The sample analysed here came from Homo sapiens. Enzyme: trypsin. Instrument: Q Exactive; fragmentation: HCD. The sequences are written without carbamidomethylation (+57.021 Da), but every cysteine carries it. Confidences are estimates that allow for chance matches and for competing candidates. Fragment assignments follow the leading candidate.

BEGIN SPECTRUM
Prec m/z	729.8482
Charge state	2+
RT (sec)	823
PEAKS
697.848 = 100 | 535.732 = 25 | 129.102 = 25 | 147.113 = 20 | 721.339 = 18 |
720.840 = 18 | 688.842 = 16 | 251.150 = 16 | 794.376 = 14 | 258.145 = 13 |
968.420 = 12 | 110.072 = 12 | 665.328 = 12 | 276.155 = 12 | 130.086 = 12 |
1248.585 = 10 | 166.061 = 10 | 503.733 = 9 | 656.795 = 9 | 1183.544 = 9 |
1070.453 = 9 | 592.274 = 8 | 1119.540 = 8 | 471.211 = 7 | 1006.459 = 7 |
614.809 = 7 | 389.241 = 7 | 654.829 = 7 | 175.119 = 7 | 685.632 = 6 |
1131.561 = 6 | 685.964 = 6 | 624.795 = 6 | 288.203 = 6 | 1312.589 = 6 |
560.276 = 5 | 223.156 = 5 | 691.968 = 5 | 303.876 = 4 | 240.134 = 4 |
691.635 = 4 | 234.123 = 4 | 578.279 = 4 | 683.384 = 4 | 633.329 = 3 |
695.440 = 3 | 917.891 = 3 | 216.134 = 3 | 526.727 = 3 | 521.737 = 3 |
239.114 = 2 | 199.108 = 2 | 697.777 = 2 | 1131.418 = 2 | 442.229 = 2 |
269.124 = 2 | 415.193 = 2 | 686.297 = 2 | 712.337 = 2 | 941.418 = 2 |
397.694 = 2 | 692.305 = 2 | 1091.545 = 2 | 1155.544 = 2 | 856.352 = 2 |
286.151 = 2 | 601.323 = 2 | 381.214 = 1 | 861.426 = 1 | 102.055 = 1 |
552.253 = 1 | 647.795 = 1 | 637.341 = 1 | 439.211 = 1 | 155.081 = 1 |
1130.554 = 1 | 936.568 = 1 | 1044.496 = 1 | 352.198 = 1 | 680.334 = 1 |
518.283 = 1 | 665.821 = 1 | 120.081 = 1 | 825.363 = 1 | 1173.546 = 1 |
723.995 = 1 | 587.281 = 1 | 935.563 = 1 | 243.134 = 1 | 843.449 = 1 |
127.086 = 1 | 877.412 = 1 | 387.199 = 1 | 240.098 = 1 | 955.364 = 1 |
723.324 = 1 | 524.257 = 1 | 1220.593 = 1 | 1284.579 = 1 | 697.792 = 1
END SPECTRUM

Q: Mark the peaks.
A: {"y1 +K": 147.11, "y2 +E": 276.16, "y3 +L": 389.24, "y4 +E": 518.28, "y8": 1044.50, "y9 +E": 1173.55, "y9++": 587.28, "b2 +ER": 286.15, "b3 +E": 415.19, "b4 +H": 552.25, "b5 +L": 665.33, "b6 +E": 794.38, "b6++": 397.69, "b7 +M(ox)": 941.42, "b7++": 471.21, "b8 +E": 1070.45, "b8++": 535.73, "b9 +L": 1183.54, "b9++": 592.27, "b10 +E": 1312.59, "b10++": 656.80, "y1-H2O": 129.10, "y1-NH3": 130.09, "y2-H2O": 258.15, "y5-CH4SO": 601.32, "y7-CH4SO": 843.45, "y9-H2O": 1155.54, "y9-H2O++": 578.28, "b2-NH3": 269.12, "b7-CH4SO": 877.41, "b8-CH4SO": 1006.46, "b8-H2O++": 526.73, "b9-CH4SO": 1119.54, "b10-CH4SO": 1248.59, "b10-H2O++": 647.80, "a1": 102.06, "a3": 387.20, "a4": 524.26, "a5": 637.34, "parent-CH4SO++": 697.85, "parent-H2O++": 720.84, "parent-NH3++": 721.34, "immonium H": 110.07}

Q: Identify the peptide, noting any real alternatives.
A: EREHLEM(ox)ELEK (confidence 0.95)

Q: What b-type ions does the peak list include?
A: b2, b3, b4, b5, b6, b7, b8, b9 and b10.

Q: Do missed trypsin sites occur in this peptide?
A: 1 skipped, after R2.

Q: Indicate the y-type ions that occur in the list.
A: y1, y2, y3, y4, y8 and y9.

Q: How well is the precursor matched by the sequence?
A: The m/z calculates to 729.8483, so the error is -0.1 ppm.